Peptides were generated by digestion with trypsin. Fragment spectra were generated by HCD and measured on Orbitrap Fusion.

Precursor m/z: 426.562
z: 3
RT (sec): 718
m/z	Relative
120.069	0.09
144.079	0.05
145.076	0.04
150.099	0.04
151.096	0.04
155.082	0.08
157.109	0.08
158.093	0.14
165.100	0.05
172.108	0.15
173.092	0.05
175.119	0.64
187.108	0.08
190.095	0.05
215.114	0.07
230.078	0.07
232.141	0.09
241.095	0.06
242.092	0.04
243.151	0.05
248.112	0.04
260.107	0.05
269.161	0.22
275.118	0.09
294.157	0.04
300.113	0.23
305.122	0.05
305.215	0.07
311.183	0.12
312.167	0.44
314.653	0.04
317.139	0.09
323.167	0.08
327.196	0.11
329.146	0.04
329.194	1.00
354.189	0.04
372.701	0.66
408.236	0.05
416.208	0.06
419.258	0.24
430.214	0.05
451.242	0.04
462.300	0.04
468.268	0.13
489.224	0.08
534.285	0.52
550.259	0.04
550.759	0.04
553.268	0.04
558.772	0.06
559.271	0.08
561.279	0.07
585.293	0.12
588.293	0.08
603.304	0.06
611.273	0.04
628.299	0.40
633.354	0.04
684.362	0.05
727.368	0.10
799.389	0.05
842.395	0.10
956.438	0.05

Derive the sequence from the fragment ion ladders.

Precursor m/z 426.562, charge 3+, neutral mass 1276.664 Da.

y series from the C-terminal end, starting value H2O + H+ (19.018):
y1 175.119: +156.101 = R
y2 232.141: +57.022 = G
y3 329.194: +97.053 = P
Delta (MH+ - last y): 948.48 = an open gap

The b-ion series, read from the N-terminus, with a start of 1.007 (one proton):
b1 419.258: +418.251 = N with the terminal +304.21
b2 534.285: +115.027 = D
b3 633.354: +99.069 = V

Given the precursor mass, the b ion at 633.354 and the y ion at 329.194 break bonds that are 316.13 apart: a gap that fits C(+57.02) + R (order open)

From these steps alone: (+304.21)-NDV[gap 316.13]PGR.

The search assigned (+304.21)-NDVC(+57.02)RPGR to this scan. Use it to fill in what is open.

- C(+57.02)R: calculated 316.132, observed 316.13
The peptide's calculated mass is 1276.663 Da.

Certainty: secure, 99%
Identified fragments:
- 155.082: internal PG
- 157.109: y1-H2O
- 158.093: y1-NH3
- 165.100: y3²⁺
- 175.119: y1
- 215.114: y2-NH3
- 232.141: y2
- 243.151: y4²⁺
- 260.107: internal VC(+57.02)
- 305.215: cleaved tag
- 311.183: y3-H2O
- 312.167: y3-NH3
- 314.653: y5-NH3²⁺
- 317.139: internal C(+57.02)R
- 323.167: y5²⁺
- 329.194: y3
- 372.701: y6²⁺
- 416.208: internal VC(+57.02)R
- 419.258: b1
- 430.214: y7²⁺
- 468.268: y4-NH3
- 534.285: b2
- 628.299: y5-NH3
- 633.354: b3
- 727.368: y6-NH3
- 842.395: y7-NH3